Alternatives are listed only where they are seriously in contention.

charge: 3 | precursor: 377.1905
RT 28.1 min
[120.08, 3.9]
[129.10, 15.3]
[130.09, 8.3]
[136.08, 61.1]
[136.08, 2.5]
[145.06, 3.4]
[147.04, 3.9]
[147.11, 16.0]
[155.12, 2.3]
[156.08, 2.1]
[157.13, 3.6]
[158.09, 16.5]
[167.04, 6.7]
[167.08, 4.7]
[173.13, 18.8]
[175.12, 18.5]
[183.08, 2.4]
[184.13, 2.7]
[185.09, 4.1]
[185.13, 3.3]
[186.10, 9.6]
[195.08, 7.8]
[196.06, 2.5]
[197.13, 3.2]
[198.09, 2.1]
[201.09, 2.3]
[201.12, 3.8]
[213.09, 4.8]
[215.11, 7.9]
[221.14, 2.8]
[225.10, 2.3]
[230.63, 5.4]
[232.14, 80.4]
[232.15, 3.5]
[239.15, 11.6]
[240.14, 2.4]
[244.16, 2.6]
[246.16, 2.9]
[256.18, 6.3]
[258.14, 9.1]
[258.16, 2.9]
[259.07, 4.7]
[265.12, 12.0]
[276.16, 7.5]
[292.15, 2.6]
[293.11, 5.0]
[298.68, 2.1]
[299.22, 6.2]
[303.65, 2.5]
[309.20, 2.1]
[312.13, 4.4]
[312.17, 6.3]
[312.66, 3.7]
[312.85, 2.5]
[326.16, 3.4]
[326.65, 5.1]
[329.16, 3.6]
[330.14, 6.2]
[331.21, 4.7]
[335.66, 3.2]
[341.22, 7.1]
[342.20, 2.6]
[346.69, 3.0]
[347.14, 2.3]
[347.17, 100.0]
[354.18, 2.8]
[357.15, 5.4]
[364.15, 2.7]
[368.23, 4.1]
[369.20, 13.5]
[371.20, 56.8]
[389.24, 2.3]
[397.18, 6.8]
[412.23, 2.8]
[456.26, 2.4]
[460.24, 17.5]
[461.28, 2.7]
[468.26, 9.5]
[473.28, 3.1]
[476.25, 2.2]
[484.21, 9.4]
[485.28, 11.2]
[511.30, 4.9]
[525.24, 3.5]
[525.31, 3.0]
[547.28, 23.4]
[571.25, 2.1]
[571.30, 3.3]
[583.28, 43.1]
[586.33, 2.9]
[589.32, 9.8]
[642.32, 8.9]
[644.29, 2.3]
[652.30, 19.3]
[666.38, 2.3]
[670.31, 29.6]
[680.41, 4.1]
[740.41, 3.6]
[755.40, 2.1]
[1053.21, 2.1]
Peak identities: 120.08 [b2-NH3++], 158.09 [y1-NH3+], 173.13 [internal-SL-CO], 175.12 [y1+], 185.09 [internal-DP-CO], 186.10 [b3++], 201.12 [internal-SL], 213.09 [internal-DP], 215.11 [y2-NH3+], 230.63 [y4++], 232.14 [y2+], 239.15 [b2-NH3+], 256.18 [b2+], 292.15 [b5++], 326.65 [b6-H2O++], 329.16 [y3-H2O+], 330.14 [y3-NH3+], 335.66 [b6++], 347.17 [y3+], 354.18 [b3-NH3+], 371.20 [b3+], 468.26 [b4+], 484.21 [internal-RDPD], 547.28 [y5+], 583.28 [b5+], 642.32 [a6+], 644.29 [y6-H2O+], 652.30 [b6-H2O+], 670.31 [b6+]
ID: VRDPDSLDGR
How sure: 99%
PTMs: none
Monoisotopic mass: 1128.5523 Da
Precursor mass error: -2.4 ppm
Explained intensity: 57%
Bond coverage: 8 of 9
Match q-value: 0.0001
From protein: Uncharacterized protein (AXG93_1823s1020, A0A176VWK6)
Protein positions: 204-213
Neutral mass: 1128.550 Da
Order taken from the database: V1-R2

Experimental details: The sample was taken from Marchantia polymorpha. The peptides result from digestion with trypsin. Acquisition details: instrument Orbitrap Exploris 480, fragmentation HCD.